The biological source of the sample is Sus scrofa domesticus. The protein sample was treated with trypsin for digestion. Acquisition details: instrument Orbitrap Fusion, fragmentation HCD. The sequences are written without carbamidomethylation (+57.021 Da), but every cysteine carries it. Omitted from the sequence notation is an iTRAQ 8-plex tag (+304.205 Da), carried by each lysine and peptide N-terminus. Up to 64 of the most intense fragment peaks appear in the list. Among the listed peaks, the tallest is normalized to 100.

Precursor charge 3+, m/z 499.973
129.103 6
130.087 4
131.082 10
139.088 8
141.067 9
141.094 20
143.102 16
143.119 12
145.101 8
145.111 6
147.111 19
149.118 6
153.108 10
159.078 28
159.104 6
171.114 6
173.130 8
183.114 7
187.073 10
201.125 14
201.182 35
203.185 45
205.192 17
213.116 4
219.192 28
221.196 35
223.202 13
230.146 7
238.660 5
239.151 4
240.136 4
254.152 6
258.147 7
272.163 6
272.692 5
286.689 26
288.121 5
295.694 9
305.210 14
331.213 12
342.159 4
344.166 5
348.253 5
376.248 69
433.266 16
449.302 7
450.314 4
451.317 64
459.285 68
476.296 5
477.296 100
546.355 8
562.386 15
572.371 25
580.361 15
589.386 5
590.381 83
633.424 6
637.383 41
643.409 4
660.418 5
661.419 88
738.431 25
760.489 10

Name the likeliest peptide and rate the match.
ATIAVTGEK
Chance of being right: 99%
Other contenders: none found

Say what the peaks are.
int TG-CO 131.082
int TG-H2O 141.067
int AV-CO 143.119
int TG 159.078
int AV 171.114
int VT-CO 173.130
int VT-H2O 183.114
int GE 187.073
int VT 201.125
int VTG-H2O 240.136
int AVT-H2O 254.152
int VTG 258.147
int AVT 272.163
int TGE 288.121
a1 348.253
b1 376.248
a2 449.302
y1 451.317
b2-H2O 459.285
b2 477.296
a3 562.386
b3-H2O 572.371
y2 580.361
b3 590.381
a4 633.424
y3 637.383
b4-H2O 643.409
b4 661.419
y4 738.431
b5 760.489

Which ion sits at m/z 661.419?
That's b4 at m/z 661.419, in other words the first 4 residues (ATIA), charge 1+.